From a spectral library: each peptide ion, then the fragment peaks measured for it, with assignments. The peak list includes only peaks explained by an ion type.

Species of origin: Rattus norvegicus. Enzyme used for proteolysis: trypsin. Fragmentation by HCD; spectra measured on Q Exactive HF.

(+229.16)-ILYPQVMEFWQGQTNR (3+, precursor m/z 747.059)
m/z 101.072 intensidad 4 <immonium Q>,
m/z 104.053 intensidad 16 <immonium M>,
m/z 120.081 intensidad 26 <immonium F>,
m/z 136.076 intensidad 14 <immonium Y>,
m/z 159.092 intensidad 30 <immonium W>,
m/z 175.119 intensidad 15 <y(1)>,
m/z 203.122 intensidad 4 <int. VM-CO>,
m/z 226.119 intensidad 31 <int. PQ>,
m/z 230.171 intensidad 12 <whole tag>,
m/z 231.117 intensidad 5 <int. VM>,
m/z 233.096 intensidad 4 <int. ME-CO>,
m/z 261.091 intensidad 17 <int. ME>,
m/z 289.163 intensidad 8 <y(2)>,
m/z 306.161 intensidad 4 <int. FW-CO>,
m/z 315.145 intensidad 4 <int. WQ>,
m/z 315.261 intensidad 4 <a(1)>,
m/z 325.188 intensidad 8 <int. PQV>,
m/z 334.155 intensidad 5 <int. FW>,
m/z 343.255 intensidad 11 <b(1)>,
m/z 360.161 intensidad 4 <int. VME>,
m/z 390.210 intensidad 13 <y(3)>,
m/z 456.339 intensidad 24 <b(2)>,
m/z 518.269 intensidad 4 <y(4)>,
m/z 575.290 intensidad 54 <y(5)>,
m/z 591.409 intensidad 5 <a(3)>,
m/z 619.403 intensidad 100 <b(3)>,
m/z 685.337 intensidad 5 <y(6)-H2O>,
m/z 686.322 intensidad 11 <y(6)-NH3>,
m/z 703.349 intensidad 36 <y(6)>,
m/z 816.517 intensidad 5 <a(5)>,
m/z 844.517 intensidad 58 <b(5)>,
m/z 872.401 intensidad 4 <y(7)-NH3>,
m/z 889.429 intensidad 38 <y(7)>,
m/z 915.587 intensidad 6 <a(6)>,
m/z 943.584 intensidad 26 <b(6)>,
m/z 1036.500 intensidad 29 <y(8)>,
m/z 1074.621 intensidad 5 <b(7)>,
m/z 1148.511 intensidad 4 <y(9)-NH3>,
m/z 1165.543 intensidad 23 <y(9)>,
m/z 1203.673 intensidad 11 <b(8)>,
m/z 1296.588 intensidad 16 <y(10)>,
m/z 1322.741 intensidad 4 <a(9)>,
m/z 1350.732 intensidad 5 <b(9)>
Assignment confidence: almost certain

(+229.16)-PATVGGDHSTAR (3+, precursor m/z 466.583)
m/z 110.072 intensidad 100 <immonium H>,
m/z 112.087 intensidad 10 <immonium R-NH3>,
m/z 158.093 intensidad 14 <y(1)-NH3>,
m/z 175.119 intensidad 70 <y(1)>,
m/z 230.171 intensidad 55 <whole tag>,
m/z 246.159 intensidad 10 <y(2)>,
m/z 286.151 intensidad 21 <y(5)++>,
m/z 398.260 intensidad 10 <b(2)>,
m/z 400.690 intensidad 6 <y(8)++>,
m/z 434.235 intensidad 38 <y(4)>,
m/z 450.229 intensidad 6 <y(9)++>,
m/z 460.581 intensidad 11 <precursor-H2O+++>,
m/z 499.309 intensidad 26 <b(3)>,
m/z 571.292 intensidad 11 <y(5)>,
m/z 612.310 intensidad 8 <b(11)++>,
m/z 800.362 intensidad 14 <y(8)>,
m/z 827.444 intensidad 18 <b(7)>
Assignment confidence: almost certain

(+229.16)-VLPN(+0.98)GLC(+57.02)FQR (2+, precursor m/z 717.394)
m/z 101.071 intensidad 5 <immonium Q>,
m/z 120.081 intensidad 19 <immonium F>,
m/z 133.043 intensidad 7 <immonium C(cam)>,
m/z 158.092 intensidad 5 <y(1)-NH3>,
m/z 175.119 intensidad 26 <y(1)>,
m/z 230.171 intensidad 100 <whole tag>,
m/z 286.148 intensidad 6 <y(2)-NH3>,
m/z 301.244 intensidad 24 <a(1)>,
m/z 329.239 intensidad 53 <b(1)>,
m/z 442.324 intensidad 49 <b(2)>,
m/z 654.402 intensidad 39 <b(4)>,
m/z 780.383 intensidad 58 <y(6)>,
m/z 824.500 intensidad 5 <b(6)>,
m/z 895.414 intensidad 14 <y(7)>,
m/z 992.463 intensidad 38 <y(8)>
Assignment confidence: almost certain

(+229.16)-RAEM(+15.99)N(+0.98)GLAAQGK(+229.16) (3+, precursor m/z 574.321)
m/z 101.072 intensidad 21 <immonium Q>,
m/z 230.171 intensidad 39 <whole tag>,
m/z 376.276 intensidad 27 <y(1)>,
m/z 424.711 intensidad 32 <b(5)++>,
m/z 433.298 intensidad 100 <y(2)>,
m/z 453.221 intensidad 10 <b(6)++>,
m/z 509.765 intensidad 20 <b(7)++>,
m/z 544.330 intensidad 21 <y(3)-NH3>,
m/z 545.281 intensidad 30 <b(8)++>,
m/z 552.987 intensidad 80 <precursor-CH4SO+++>,
m/z 561.357 intensidad 49 <y(3)>,
m/z 580.804 intensidad 13 <b(9)++>,
m/z 632.396 intensidad 37 <y(4)>,
m/z 703.434 intensidad 23 <y(5)>,
m/z 873.543 intensidad 20 <y(7)>,
m/z 1018.535 intensidad 9 <b(7)>
Assignment confidence: almost certain

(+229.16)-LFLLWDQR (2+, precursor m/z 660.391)
m/z 101.072 intensidad 4 <immonium Q>,
m/z 120.081 intensidad 29 <immonium F>,
m/z 158.093 intensidad 5 <y(1)-NH3>,
m/z 159.093 intensidad 5 <immonium W>,
m/z 175.119 intensidad 27 <y(1)>,
m/z 230.171 intensidad 31 <whole tag>,
m/z 285.168 intensidad 4 <y(2)-H2O>,
m/z 286.152 intensidad 9 <y(2)-NH3>,
m/z 303.178 intensidad 100 <y(2)>,
m/z 315.259 intensidad 6 <a(1)>,
m/z 343.255 intensidad 17 <b(1)>,
m/z 490.325 intensidad 12 <b(2)>,
m/z 603.409 intensidad 18 <b(3)>,
m/z 716.493 intensidad 19 <b(4)>,
m/z 830.460 intensidad 3 <y(6)>,
m/z 977.519 intensidad 9 <y(7)>,
m/z 1017.599 intensidad 41 <b(6)>
Assignment confidence: almost certain

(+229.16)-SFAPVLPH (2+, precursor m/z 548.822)
m/z 110.072 intensidad 45 <immonium H>,
m/z 120.081 intensidad 100 <immonium F>,
m/z 156.077 intensidad 61 <y(1)>,
m/z 230.170 intensidad 53 <whole tag>,
m/z 235.119 intensidad 66 <y(2)-H2O>,
m/z 253.130 intensidad 90 <y(2)>,
m/z 407.266 intensidad 84 <int. PVLP>,
m/z 464.272 intensidad 12 <b(2)>,
m/z 535.308 intensidad 54 <b(3)>,
m/z 632.363 intensidad 12 <b(4)>,
m/z 703.435 intensidad 16 <a(5)>,
m/z 731.430 intensidad 70 <b(5)>,
m/z 816.525 intensidad 10 <a(6)>,
m/z 844.514 intensidad 40 <b(6)>
Assignment confidence: almost certain